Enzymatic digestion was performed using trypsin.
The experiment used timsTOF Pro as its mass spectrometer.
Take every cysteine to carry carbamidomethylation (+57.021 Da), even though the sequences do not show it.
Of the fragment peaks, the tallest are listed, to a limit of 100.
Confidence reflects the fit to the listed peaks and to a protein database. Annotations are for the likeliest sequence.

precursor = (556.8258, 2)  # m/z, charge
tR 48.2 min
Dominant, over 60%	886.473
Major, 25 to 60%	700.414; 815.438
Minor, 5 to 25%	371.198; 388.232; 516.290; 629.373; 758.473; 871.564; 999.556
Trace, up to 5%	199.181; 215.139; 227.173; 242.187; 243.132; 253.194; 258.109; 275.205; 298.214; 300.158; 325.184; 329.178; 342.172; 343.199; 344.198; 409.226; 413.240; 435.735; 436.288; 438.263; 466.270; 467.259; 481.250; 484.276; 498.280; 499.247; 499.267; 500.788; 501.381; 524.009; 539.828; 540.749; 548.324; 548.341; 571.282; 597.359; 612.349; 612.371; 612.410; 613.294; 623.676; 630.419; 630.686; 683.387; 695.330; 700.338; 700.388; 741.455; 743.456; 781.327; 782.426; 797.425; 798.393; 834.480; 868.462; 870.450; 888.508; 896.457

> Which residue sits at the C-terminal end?
Arginine, R.

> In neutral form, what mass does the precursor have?
That works out to 1111.637 Da: (m/z − 1.00728) × 2.

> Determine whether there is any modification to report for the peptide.
No, none.

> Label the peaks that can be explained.
388.232 -> y3 | 516.290 -> y4 | 629.373 -> y5 | 700.414 -> y6 | 815.438 -> y7 | 886.473 -> y8 | 999.556 -> y9 | 227.173 -> b2 | 298.214 -> b3 | 413.240 -> b4 | 484.276 -> b5 | 597.359 -> b6 | 498.280 -> y4-H2O | 499.267 -> y4-NH3 | 612.349 -> y5-NH3 | 683.387 -> y6-NH3 | 797.425 -> y7-H2O | 868.462 -> y8-H2O | 466.270 -> b5-H2O | 199.181 -> a2 | 258.109 -> internal ADA | 300.158 -> internal LAD

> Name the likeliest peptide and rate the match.
LLADALQNVR
Reliability: 0.99

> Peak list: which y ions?
y3, y4, y5, y6, y7, y8 and y9.